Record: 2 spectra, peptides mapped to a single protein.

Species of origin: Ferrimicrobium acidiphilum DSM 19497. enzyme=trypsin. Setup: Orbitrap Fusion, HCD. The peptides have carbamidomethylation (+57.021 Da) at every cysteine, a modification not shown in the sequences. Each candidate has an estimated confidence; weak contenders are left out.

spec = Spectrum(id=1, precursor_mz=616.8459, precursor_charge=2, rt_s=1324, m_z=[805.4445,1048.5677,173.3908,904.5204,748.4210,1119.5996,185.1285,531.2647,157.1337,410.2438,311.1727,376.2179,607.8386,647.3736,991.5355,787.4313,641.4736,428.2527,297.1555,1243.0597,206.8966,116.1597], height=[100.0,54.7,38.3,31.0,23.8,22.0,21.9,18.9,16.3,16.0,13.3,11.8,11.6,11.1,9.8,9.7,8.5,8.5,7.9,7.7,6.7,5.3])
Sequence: LAGSVGTSIATQK
Confidence: 0.99
Labelled peaks: y3 376.2179, y6 647.3736, y7 748.4210, y8 805.4445, y9 904.5204, y10 991.5355, y11 1048.5677, y12 1119.5996, b2 185.1285, b5 428.2527, y8-H2O 787.4313, b4-H2O 311.1727, b5-H2O 410.2438, a2 157.1337, p-H2O²⁺ 607.8386

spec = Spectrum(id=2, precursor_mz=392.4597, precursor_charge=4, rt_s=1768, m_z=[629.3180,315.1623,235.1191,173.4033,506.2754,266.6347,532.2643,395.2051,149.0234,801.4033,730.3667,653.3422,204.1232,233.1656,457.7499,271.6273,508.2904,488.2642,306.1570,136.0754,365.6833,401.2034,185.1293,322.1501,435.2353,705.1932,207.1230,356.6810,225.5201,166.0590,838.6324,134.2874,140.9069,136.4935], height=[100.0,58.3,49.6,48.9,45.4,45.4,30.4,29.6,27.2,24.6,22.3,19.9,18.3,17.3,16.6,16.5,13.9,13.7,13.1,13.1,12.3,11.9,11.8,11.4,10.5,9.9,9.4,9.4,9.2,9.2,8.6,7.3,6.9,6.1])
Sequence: PHSLAFLATPHGYR
Confidence: 0.99
Labelled peaks: y3 395.2051, y4 532.2643, y4²⁺ 266.6347, y5 629.3180, y5²⁺ 315.1623, y6 730.3667, y6²⁺ 365.6833, y7 801.4033, y7²⁺ 401.2034, y8²⁺ 457.7499, b2 235.1191, b3 322.1501, b4 435.2353, b5 506.2754, b6 653.3422, y6-H2O²⁺ 356.6810, b5-H2O 488.2642, a2 207.1230, LA internal 185.1293, immonium Y 136.0754

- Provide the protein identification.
  Uncharacterized protein (FEAC_18150, A0A0D8FT46).

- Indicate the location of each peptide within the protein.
  PHSLAFLATPHGYR (95-108), LAGSVGTSIATQK (197-209).

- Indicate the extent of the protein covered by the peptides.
  covered=27; length=609 residues; coverage=4%